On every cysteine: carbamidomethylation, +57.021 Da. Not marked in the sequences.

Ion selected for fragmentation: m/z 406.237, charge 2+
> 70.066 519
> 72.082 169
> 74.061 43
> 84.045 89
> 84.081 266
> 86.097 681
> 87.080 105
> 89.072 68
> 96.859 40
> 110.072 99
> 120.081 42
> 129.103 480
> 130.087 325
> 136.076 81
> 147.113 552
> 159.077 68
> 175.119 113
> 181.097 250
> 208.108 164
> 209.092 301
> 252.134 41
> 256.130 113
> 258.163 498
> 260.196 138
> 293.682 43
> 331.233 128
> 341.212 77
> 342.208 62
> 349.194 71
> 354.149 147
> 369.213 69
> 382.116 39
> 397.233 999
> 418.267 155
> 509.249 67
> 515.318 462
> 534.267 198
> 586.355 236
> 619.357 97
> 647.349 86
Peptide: QPAPSALK (0.99)
PTMs: none
Species: Pseudomonas aeruginosa
Fragment annotation:
  70.066 imm(P)
  84.045 imm(Q-NH3)
  84.081 imm(K-NH3)
  86.097 imm(L/I)
  129.103 y1-H2O
  130.087 y1-NH3
  147.113 y1
  159.077 int. SA
  208.108 b2-H2O
  209.092 b2-NH3
  256.130 int. APS
  258.163 y5++
  260.196 y2
  293.682 y6++
  331.233 y3
  342.208 y7++
  369.213 int. PSAL
  397.233 precursor-H2O++
  418.267 y4
  515.318 y5
  534.267 b6-H2O
  586.355 y6
  647.349 b7-H2O

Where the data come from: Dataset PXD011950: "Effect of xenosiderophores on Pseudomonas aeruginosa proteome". The biological material was derived from Pseudomonas aeruginosa PAO1. Sample details: strain: PAO1; material: cell lysate; medium: iron-starvation medium. The proteins underwent trypsin digestion. Instrument for these spectra: Q Exactive.